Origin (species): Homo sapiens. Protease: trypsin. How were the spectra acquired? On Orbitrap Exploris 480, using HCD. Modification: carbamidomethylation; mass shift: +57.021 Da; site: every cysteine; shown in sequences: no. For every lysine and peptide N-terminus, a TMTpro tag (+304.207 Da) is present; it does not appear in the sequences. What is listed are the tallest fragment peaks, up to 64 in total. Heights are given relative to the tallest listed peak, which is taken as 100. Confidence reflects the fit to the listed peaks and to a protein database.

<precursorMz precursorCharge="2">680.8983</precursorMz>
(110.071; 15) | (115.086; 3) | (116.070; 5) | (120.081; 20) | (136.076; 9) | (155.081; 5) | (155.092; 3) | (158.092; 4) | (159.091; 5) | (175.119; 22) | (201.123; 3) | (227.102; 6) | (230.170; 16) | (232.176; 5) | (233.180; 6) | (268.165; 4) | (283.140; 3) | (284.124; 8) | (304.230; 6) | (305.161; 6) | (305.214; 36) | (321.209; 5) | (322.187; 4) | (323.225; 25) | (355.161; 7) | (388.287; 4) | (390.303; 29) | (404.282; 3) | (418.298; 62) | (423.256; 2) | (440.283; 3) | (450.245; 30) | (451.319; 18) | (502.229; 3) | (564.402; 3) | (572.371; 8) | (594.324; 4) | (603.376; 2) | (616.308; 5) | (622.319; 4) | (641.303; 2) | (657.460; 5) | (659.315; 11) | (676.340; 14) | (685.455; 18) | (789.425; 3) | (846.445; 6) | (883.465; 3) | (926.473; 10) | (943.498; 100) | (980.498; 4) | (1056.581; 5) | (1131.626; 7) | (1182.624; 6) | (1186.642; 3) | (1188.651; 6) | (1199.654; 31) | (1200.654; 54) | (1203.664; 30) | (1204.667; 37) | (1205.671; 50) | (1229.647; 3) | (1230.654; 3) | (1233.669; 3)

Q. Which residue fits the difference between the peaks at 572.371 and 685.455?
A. The step is 113.084; leucine or isoleucine (L/I) has residue mass 113.084 and matches it.

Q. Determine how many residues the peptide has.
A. It contains 10 residues.

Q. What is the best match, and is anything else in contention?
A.
1) LPGLPEGAFR (0.99)

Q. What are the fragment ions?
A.
y9: 943.50
b1: 418.30
whole tag: 305.21
y4: 450.25
a1: 390.30
y1: 175.12
immonium F: 120.08
b4: 685.46
y6: 676.34
y6-NH3: 659.32
y9-NH3: 926.47
b3: 572.37
internal-PEG: 284.12
internal-PEGA: 355.16
y2-NH3: 305.16
internal-PE: 227.10
y8: 846.45
a4: 657.46
internal-PG: 155.08
y1-NH3: 158.09
y2: 322.19
internal-PGL: 268.17
internal-PEGAF: 502.23
y7: 789.43

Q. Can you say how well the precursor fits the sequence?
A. The m/z calculates to 680.8990, so the error is -1.1 ppm.

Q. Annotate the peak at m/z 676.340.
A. The peak at m/z 676.340 belongs to y6, i.e. the last 6 residues (PEGAFR), charge 1+.

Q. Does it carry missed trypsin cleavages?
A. Zero missed sites.

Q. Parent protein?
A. Immunoglobulin superfamily containing leucine-rich repeat protein (ISLR, O14498), residues 62 to 71.